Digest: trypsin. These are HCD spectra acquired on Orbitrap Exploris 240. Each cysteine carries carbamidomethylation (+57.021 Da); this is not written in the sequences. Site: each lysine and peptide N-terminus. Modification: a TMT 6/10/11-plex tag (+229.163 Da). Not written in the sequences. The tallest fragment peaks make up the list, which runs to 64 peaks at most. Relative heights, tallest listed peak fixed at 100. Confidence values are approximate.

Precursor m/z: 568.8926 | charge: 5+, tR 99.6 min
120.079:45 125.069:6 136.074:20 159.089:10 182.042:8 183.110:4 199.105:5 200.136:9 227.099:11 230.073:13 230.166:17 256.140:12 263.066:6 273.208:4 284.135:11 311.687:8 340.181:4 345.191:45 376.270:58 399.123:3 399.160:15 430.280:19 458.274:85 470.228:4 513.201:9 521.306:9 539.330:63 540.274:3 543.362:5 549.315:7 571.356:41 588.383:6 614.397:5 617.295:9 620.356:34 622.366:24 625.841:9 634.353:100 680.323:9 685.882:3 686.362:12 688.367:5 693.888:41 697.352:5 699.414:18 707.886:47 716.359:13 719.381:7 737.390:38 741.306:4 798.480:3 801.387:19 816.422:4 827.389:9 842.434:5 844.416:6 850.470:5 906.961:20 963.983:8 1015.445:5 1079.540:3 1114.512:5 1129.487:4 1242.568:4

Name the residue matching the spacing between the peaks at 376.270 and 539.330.
The two peaks differ by 163.060; this matches tyrosine (Y), residue mass 163.063.

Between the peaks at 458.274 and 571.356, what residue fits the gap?
Gap: 113.082 | Match: leucine or isoleucine (L/I) | Residue mass: 113.084

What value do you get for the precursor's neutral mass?
2839.427 Da, found by subtracting 1.00728 from the m/z and multiplying the difference by 5.

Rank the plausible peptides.
#1 DLLQVSRPEFPWDNIDM(ox)YK, probability 0.99

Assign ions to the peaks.
376.270 y1 +K; 539.330 y2 +Y; 686.362 y3 +M(ox); 801.387 y4 +D; 345.191 b1 +D; 458.274 b2 +L; 571.356 b3 +L; 699.414 b4 +Q; 798.480 b5 +V; 521.306 b7 2+ +SR; 634.353 b9 2+ +PE; 707.886 b10 2+ +F; 906.961 b13 2+ +PWD; 963.983 b14 2+ +N; 622.366 y3-CH4SO; 737.390 y4-CH4SO; 850.470 y5-CH4SO; 1079.540 y7-CH4SO; 625.841 b9-NH3 2+; 430.280 a2; 543.362 a3; 199.105 PE-CO internal; 227.099 PE internal; 230.073 DN internal; 256.140 PW-CO internal; 263.066 DM(ox) internal; 284.135 PW internal; 399.160 PWD internal; 470.228 SRPE internal; 513.201 PWDN internal; 741.306 PWDNID internal; 120.079 Imm-F; 136.074 Imm-Y; 159.089 Imm-W; 230.166 tag ion

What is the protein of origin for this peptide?
Proenkephalin-A (Penk, P22005), residues 67 to 85.

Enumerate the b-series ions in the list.
b1, b2, b3, b4, b5, b7, b9, b10, b13 and b14.

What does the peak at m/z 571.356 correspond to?
Ion: b3. m/z: 571.356. Corresponds to the first 3 residues (DLL), charge 1+.